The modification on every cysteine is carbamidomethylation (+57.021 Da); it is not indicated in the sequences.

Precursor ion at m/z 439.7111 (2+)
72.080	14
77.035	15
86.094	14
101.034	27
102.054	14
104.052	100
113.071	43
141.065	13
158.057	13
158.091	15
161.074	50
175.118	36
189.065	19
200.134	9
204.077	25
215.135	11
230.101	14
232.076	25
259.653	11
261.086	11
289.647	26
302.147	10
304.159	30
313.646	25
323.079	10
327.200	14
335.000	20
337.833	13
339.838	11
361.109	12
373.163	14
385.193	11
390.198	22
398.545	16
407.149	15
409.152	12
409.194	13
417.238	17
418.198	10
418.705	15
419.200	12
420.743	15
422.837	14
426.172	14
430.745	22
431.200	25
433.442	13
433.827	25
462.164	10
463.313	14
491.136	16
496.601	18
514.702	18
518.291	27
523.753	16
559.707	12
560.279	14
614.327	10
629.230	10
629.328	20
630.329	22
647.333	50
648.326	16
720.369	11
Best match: [Carbamyl]-GMETLER, 0.85; alternatively none of these, 0.15
Mods: carbamylation on the N-terminus; Chemical formula: C34H59N11O14S; Mass error: +12.8 ppm; Intensity explained: 31%; Protein: Phosphoesterase (hflC, I3R2N0); Taxon: Haloferax mediterranei; Precursor neutral mass: 877.408 Da; Residues the ladder does not order: none
Annotated peaks:
104.052,Imm-M
647.333,y5
175.118,y1
304.159,y2
101.034,b1
518.291,y4
232.076,b2
204.077,a2
629.328,y5-H2O
158.091,y1-NH3
102.054,Imm-E
462.164,b4

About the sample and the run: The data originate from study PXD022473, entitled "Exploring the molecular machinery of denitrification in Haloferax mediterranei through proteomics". Taxonomy: Haloferax mediterranei ATCC 33500. Sample details: strain: R-4 (ATCC 33500); material: membrane fraction (detergent micelles); genotype: wild type; treatment: anaerobic with 50 mM nitrate (denitrifying); time: 6 days anaerobic incubation; medium: 20% salt water with 0.5% yeast extract; extract: Triton X-100 solubilised membrane proteins; method: reversed-phase peptide LC, positive ESI QTOF, Auto MS/MS. Digestion was done with trypsin. Peptide fragmentation: CID.